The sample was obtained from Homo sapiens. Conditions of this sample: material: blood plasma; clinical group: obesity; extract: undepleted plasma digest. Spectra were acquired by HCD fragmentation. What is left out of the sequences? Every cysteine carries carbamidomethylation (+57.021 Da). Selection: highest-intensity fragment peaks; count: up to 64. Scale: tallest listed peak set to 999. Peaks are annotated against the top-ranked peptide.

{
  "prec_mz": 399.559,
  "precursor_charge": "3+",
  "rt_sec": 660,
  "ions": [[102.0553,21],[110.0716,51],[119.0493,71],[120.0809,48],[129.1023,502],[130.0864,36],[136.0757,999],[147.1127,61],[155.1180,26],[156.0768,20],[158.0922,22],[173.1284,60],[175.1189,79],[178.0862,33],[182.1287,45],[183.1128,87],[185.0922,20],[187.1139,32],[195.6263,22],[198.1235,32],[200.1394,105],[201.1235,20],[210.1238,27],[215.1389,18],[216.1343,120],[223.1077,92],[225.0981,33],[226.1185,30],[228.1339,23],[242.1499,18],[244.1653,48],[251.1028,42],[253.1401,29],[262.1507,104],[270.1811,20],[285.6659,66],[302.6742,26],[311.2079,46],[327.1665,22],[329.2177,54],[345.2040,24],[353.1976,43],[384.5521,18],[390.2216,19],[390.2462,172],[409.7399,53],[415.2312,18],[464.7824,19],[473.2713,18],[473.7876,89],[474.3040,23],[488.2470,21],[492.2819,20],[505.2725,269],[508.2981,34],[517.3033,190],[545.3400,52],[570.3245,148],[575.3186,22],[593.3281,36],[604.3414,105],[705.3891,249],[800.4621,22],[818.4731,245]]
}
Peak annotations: imm(Y) 136.08; y4 505.27; y6 705.39; y7 818.47; y9++ 517.30; y3 390.25; internal SK 216.13; y5 604.34; y2 262.15; a2 223.11; y8++ 473.79; internal TV-H2O 183.11; y1 175.12; internal TV-CO 173.13; internal SKL 329.22; y7++ 409.74; internal SKL-H2O 311.21; y6++ 353.20; b2 251.10; b5 593.33; y9-H2O++ 508.30; internal SK-H2O 198.12; y3-NH3++ 187.11; y4++ 253.14; y5++ 302.67; y9+++ 345.20; b5-H2O 575.32; y1-NH3 158.09; y3++ 195.63; y7-H2O 800.46; y4-NH3 488.25; b4 492.28; internal TV 201.12; y8-H2O++ 464.78; internal LT 215.14
Best hit: YSKLTVDKSR - 99%
Modified residues: none
Chemical formula: C52H89N15O17
Measured neutral mass: 1195.655 Da